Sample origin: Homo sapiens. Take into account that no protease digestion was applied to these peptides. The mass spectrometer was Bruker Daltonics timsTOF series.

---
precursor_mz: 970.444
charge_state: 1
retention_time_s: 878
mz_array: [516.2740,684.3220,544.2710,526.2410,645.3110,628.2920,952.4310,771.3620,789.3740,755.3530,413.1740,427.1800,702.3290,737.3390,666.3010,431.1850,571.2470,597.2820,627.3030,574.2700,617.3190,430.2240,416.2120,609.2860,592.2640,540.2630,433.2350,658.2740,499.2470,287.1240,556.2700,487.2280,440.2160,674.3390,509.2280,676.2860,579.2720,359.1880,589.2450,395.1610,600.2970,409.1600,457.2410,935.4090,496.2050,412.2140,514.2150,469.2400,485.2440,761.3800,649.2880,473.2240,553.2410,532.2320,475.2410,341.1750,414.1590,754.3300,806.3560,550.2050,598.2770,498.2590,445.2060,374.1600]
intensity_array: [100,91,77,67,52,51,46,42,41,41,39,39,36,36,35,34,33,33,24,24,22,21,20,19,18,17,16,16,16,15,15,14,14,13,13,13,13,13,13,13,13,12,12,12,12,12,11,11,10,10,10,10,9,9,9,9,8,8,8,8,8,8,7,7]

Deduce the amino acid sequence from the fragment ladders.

With m/z 970.444 and charge 1+, the precursor has a neutral mass of 969.437 Da.

y series from the C-terminal end, starting value H2O + H+ (19.018):
y? 427.1800: +408.1622 = a stretch of undetermined residues
y? 540.2630: +113.0830 = L/I
y? 597.2820: +57.0190 = G
y? 684.3220: +87.0400 = S
y? 755.3530: +71.0310 = A
Whole peptide (MH+) minus the last y ion: 215.09 = perhaps N + T, or Q + S (order unknown)

The b ladder begins at 1.007 (a proton) and is read from the N-terminus:
b? 287.1240: +286.1167 = a stretch of undetermined residues
b? 374.1600: +87.0360 = S
b? 431.1850: +57.0250 = G
b? 544.2710: +113.0860 = L/I
b? 645.3110: +101.0400 = T
b? 702.3290: +57.0180 = G
b? 789.3740: +87.0450 = S
What is left from the last b ion to MH+ less water: 163.06 = Y

Result: (215.09 Da)ASGLTGSY, incomplete where a mass is shown. Mass does not tell L from I, so L stands for either.

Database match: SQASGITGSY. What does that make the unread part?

SQ accounts for the 215.09 gap (calc. 215.091).
The peptide's calculated mass is 969.440 Da.

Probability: 99%
Annotation: 516.27 -> a6, 684.32 -> y7, 544.27 -> b6, 526.24 -> b6-H2O, 645.31 -> b7, 628.29 -> b7-NH3, 952.43 -> p-H2O, 771.36 -> b9-H2O, 789.37 -> b9, 755.35 -> y8, 413.17 -> b5-H2O, 427.18 -> y4, 702.33 -> b8, 737.34 -> y8-H2O, 666.30 -> y7-H2O, 431.19 -> b5, 597.28 -> y6, 627.30 -> b7-H2O, 617.32 -> a7, 540.26 -> y5, 287.12 -> b3, 674.34 -> a8, 579.27 -> y6-H2O, 359.19 -> SGIT internal, 761.38 -> a9, 414.16 -> b5-NH3, 598.28 -> y6 M+1, 374.16 -> b4